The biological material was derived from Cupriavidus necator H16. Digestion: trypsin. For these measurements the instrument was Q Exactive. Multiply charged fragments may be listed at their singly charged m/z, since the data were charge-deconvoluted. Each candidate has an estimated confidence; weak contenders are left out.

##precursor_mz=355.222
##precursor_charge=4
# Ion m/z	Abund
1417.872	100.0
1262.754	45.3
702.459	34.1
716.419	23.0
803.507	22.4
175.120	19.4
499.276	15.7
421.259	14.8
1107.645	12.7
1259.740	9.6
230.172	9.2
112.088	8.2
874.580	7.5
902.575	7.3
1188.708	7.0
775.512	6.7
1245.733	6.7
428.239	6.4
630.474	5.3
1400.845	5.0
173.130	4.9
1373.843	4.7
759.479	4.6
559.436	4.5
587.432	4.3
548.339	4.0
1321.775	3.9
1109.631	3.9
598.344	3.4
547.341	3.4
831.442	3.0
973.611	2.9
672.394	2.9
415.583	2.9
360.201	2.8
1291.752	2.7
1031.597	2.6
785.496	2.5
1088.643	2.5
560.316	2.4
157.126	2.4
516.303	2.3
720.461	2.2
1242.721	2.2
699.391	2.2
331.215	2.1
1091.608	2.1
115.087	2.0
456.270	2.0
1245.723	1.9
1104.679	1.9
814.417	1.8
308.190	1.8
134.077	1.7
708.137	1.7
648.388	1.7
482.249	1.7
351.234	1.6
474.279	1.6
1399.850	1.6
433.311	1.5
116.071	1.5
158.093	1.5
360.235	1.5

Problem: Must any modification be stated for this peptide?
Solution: Yes, as follows: a TMT 6/10/11-plex tag on the N-terminus and a TMT 6/10/11-plex tag on K1.

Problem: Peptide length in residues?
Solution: Number of residues: 8.

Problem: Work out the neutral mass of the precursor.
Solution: A neutral mass of 1416.859 Da follows from (m/z − 1.00728) × 4.

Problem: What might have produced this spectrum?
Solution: [+229.1629]-K[+229.1629]DTVANRR 99%

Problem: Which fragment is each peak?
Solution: 175.120 = y1 +R; 516.303 = y4 +ANR; 308.190 = y5²⁺ +V; 716.419 = y6 +T; 831.442 = y7 +D; 587.432 = b1 +[+229.1629]-K[+229.1629]; 702.459 = b2 +D; 803.507 = b3 +T; 902.575 = b4 +V; 973.611 = b5 +A; 158.093 = y1-NH3; 428.239 = y3-NH3; 499.276 = y4-NH3; 598.344 = y5-NH3; 699.391 = y6-NH3; 814.417 = y7-NH3; 785.496 = b3-H2O; 559.436 = a1; 775.512 = a3; 874.580 = a4; 1417.872 = precursor; 112.088 = Imm-R-NH3; 230.172 = intact tag

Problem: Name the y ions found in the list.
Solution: y1, y4, y5, y6 and y7.

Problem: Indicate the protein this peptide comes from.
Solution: Large ribosomal subunit protein bL17 (rplQ, Q0K646), residues 57 to 64.